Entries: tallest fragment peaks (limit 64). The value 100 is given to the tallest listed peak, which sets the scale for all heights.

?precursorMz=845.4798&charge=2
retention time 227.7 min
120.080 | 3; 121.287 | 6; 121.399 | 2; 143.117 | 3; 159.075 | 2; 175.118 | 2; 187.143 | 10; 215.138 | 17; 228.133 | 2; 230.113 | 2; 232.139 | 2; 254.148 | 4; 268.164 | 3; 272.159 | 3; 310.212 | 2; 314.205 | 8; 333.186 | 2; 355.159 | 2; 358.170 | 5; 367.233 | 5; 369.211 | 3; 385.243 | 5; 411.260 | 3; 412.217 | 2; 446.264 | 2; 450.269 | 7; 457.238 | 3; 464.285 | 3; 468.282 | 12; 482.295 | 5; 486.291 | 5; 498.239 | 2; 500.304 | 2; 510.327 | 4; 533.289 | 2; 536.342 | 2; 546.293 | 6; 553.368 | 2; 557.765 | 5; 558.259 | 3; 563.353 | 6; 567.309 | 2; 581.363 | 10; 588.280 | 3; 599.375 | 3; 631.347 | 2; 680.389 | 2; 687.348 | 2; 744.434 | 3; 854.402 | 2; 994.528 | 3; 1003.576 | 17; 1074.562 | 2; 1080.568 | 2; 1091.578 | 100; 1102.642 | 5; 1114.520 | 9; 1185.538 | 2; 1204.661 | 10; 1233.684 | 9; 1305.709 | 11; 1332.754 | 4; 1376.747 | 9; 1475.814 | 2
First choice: TLVATLPSYLNALTGR
Reliability: 0.99
Molecular formula: C76H128N20O23
Error: -0.6 ppm
Backbone bonds with an ion: 11 of 15
Residues whose order the peaks leave open: T1-L2, S8-Y9, N11-L13
Peak assignments:
120.080 | 3 n/a; 121.287 | 6 n/a; 121.399 | 2 n/a; 143.117 | 3 n/a; 159.075 | 2 TG internal; 175.118 | 2 y(1); 187.143 | 10 a(2); 215.138 | 17 b(2); 228.133 | 2 LN internal; 230.113 | 2 n/a; 232.139 | 2 y(2); 254.148 | 4 VAT-H2O internal; 268.164 | 3 n/a; 272.159 | 3 VAT internal; 310.212 | 2 n/a; 314.205 | 8 b(3); 333.186 | 2 y(3); 355.159 | 2 n/a; 358.170 | 5 n/a; 367.233 | 5 b(4)-H2O; 369.211 | 3 n/a; 385.243 | 5 b(4); 411.260 | 3 n/a; 412.217 | 2 n/a; 446.264 | 2 n/a; 450.269 | 7 n/a; 457.238 | 3 n/a; 464.285 | 3 n/a; 468.282 | 12 b(5)-H2O; 482.295 | 5 n/a; 486.291 | 5 b(5); 498.239 | 2 n/a; 500.304 | 2 n/a; 510.327 | 4 n/a; 533.289 | 2 n/a; 536.342 | 2 n/a; 546.293 | 6 y(10)++; 553.368 | 2 n/a; 557.765 | 5 n/a; 558.259 | 3 n/a; 563.353 | 6 n/a; 567.309 | 2 n/a; 581.363 | 10 b(6)-H2O; 588.280 | 3 n/a; 599.375 | 3 b(6); 631.347 | 2 y(6); 680.389 | 2 n/a; 687.348 | 2 n/a; 744.434 | 3 y(7); 854.402 | 2 n/a; 994.528 | 3 y(9); 1003.576 | 17 n/a; 1074.562 | 2 y(10)-NH3; 1080.568 | 2 n/a; 1091.578 | 100 y(10); 1102.642 | 5 n/a; 1114.520 | 9 n/a; 1185.538 | 2 n/a; 1204.661 | 10 y(11); 1233.684 | 9 n/a; 1305.709 | 11 y(12); 1332.754 | 4 n/a; 1376.747 | 9 y(13); 1475.814 | 2 y(14)

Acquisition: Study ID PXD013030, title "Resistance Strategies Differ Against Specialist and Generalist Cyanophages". The protease used was trypsin. MS2 spectra: HCD, acquired on Q Exactive.